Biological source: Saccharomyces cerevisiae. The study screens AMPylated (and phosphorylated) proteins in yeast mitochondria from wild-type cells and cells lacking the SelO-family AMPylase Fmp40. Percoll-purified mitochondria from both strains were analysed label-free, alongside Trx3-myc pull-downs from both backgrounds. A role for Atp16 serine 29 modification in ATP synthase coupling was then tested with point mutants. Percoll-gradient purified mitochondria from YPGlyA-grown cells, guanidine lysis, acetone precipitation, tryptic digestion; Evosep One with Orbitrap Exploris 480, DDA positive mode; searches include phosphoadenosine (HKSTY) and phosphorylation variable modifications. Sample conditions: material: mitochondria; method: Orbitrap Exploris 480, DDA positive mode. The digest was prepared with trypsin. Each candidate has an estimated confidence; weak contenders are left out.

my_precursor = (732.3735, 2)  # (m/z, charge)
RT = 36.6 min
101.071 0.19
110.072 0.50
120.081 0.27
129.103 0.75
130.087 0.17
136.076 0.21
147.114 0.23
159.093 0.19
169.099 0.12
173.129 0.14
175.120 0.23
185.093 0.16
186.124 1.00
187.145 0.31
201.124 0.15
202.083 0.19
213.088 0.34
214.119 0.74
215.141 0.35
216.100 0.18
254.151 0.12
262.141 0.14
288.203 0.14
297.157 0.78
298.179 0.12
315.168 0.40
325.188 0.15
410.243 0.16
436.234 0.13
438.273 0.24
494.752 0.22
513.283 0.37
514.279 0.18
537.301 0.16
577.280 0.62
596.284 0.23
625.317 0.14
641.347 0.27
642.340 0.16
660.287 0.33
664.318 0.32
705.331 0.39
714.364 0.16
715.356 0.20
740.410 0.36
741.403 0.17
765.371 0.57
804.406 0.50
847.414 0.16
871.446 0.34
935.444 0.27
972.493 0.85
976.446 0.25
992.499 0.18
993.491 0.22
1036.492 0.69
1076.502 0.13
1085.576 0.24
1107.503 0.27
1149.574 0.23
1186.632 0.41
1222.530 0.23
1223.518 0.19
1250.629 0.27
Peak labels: 175.120 -> y1+ +R, 577.280 -> y5+, 705.331 -> y6+ +Q, 804.406 -> y7+ +V, 935.444 -> y8+ +M, 1036.492 -> y9+ +T, 1149.574 -> y10+ +I, 1250.629 -> y11+ +T, 214.119 -> b2+ +NV, 315.168 -> b3+ +T, 740.410 -> y7-CH4SO+, 871.446 -> y8-CH4SO+, 972.493 -> y9-CH4SO+, 1085.576 -> y10-CH4SO+, 1186.632 -> y11-CH4SO+, 297.157 -> b3-H2O+, 410.243 -> b4-H2O+, 741.403 -> b7-H2O+, 186.124 -> a2+, 325.188 -> VQP internal, 101.071 -> immonium Q
Peptide call: NVTITMVQPGTM[+15.9949]R
Estimated confidence: 98%
Molecular formula: C60H106N18O20S2 | Theoretical neutral mass: 1462.7272 Da | Matched intensity: 47% | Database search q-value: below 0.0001 | Source protein: Uncharacterized oxidoreductase YNL181W (PBR1, P53878) | Protein's organism: Saccharomyces cerevisiae | Observed mass: 1462.732 Da | Residues whose order the peaks leave open: N1-V2, P9-M12